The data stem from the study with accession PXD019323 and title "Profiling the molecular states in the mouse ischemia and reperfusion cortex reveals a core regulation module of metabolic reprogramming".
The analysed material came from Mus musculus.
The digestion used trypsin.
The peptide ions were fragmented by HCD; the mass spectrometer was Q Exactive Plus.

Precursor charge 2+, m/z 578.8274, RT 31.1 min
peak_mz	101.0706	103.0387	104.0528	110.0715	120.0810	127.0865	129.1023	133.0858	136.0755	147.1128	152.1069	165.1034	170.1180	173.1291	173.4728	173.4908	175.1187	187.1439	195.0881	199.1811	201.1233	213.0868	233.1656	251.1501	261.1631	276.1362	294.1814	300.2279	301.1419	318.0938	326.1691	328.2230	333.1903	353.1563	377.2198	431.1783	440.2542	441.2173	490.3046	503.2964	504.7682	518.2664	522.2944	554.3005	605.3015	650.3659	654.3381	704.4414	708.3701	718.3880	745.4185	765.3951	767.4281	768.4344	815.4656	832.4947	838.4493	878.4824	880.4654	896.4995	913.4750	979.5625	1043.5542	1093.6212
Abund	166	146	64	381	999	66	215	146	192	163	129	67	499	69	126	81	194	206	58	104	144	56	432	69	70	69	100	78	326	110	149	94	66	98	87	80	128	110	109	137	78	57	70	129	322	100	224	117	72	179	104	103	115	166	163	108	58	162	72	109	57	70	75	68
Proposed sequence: IFQK[hydroxyisobutyryl]LM[Oxidation]FK
Certainty: moderate
Lower-ranked matches: none close
Precursor neutral mass: 1155.640 Da
Assignments:
y1+	147.1128
y2+	294.1814
y3+	441.2173
y4+	554.3005
y5+	768.4344
y6+	896.4995
y7+	1043.5542
b2+	261.1631
y1-H2O+	129.1023
y3-CH4SO+	377.2198
y4-CH4SO+	490.3046
y6-CH4SO+	832.4947
y7-CH4SO+	979.5625
a2+	233.1656
immonium Q	101.0706
immonium M	104.0528
immonium F	120.0810